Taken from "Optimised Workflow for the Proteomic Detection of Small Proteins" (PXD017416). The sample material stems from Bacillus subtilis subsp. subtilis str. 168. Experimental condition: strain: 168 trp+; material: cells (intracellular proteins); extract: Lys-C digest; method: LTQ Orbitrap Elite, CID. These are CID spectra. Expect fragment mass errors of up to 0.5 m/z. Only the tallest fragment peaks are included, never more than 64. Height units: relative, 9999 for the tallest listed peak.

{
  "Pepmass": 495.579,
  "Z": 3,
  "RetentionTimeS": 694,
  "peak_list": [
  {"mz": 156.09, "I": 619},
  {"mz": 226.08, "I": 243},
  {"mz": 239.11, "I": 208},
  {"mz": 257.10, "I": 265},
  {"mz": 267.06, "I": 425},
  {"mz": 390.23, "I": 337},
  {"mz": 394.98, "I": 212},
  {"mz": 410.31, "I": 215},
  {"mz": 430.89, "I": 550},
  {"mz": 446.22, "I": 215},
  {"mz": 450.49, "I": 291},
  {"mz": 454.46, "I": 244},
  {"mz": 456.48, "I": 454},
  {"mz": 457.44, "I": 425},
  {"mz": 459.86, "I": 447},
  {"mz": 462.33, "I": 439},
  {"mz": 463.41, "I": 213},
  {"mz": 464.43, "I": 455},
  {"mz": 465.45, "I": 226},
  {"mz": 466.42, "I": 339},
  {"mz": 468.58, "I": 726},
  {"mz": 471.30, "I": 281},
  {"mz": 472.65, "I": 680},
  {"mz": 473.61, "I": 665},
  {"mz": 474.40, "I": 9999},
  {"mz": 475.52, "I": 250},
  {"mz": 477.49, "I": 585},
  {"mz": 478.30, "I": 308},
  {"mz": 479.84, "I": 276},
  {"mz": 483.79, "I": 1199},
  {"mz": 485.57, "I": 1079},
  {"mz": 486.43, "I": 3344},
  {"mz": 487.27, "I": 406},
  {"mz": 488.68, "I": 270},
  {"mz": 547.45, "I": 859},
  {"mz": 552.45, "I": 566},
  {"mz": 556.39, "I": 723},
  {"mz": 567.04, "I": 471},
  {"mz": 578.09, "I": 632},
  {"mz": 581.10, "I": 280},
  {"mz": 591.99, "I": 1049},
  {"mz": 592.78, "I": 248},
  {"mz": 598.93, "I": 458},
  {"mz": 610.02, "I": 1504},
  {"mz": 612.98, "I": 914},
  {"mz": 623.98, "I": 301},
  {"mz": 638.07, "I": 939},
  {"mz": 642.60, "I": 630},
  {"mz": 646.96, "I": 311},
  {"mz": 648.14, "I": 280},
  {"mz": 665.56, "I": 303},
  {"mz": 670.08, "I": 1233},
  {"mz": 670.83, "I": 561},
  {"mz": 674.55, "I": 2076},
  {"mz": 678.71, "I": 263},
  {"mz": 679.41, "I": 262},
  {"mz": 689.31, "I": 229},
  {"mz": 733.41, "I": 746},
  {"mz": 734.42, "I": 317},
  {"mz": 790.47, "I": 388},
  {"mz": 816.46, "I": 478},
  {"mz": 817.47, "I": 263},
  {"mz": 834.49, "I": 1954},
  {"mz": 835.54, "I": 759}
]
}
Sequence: HEDNAAIRGM[+15.9949]INK
Probability: 99%
Not ruled out: nothing close
PTMs: oxidation on M10
Elemental formula: C60H101N21O21S
Bond coverage: 5 of 12
Protein's organism: Bacillus subtilis
Precursor neutral mass: 1483.715 Da
Residues whose order the peaks leave open: D3-A6, I7-I11
Matched peaks:
y11²⁺ 610.02
y12²⁺ 674.55
b2 267.06
b6 638.07
b11²⁺ 612.98
b12²⁺ 670.08
y9-H2O²⁺ 486.43
b10-H2O²⁺ 547.45
a2 239.11